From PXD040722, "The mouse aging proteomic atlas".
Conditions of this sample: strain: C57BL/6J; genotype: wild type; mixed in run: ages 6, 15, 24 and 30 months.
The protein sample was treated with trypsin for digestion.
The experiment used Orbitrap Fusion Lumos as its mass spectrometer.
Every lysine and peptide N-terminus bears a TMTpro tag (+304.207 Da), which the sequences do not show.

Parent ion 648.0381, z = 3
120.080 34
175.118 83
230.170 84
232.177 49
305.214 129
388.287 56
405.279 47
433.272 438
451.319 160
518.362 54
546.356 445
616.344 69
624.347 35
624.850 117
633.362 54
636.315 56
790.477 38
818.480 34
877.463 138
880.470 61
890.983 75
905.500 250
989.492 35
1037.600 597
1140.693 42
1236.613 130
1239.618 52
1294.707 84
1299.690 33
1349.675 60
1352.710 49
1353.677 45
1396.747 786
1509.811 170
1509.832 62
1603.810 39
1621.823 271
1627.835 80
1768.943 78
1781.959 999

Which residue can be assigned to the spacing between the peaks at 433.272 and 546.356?
The observed gap, 113.084, agrees with the residue mass of leucine or isoleucine (L/I), 113.084.

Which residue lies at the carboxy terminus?
Lysine (K).

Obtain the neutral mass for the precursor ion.
By the relation M = (m/z − 1.00728) × 3, M is 1941.092 Da.

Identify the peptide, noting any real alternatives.
1. QIPFDTTNNRK: 99%

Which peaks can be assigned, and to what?
120.080 Imm-F, 305.214 cleaved tag, 405.279 a1, 433.272 b1, 451.319 y1, 518.362 a2, 546.356 b2, 790.477 b4, 818.480 y4-NH3, 905.500 b5, 1037.600 y6, 1299.690 y8, 1396.747 y9, 1509.832 y10

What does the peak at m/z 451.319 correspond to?
m/z 451.319 is y1: the last residue (K), charge 1+.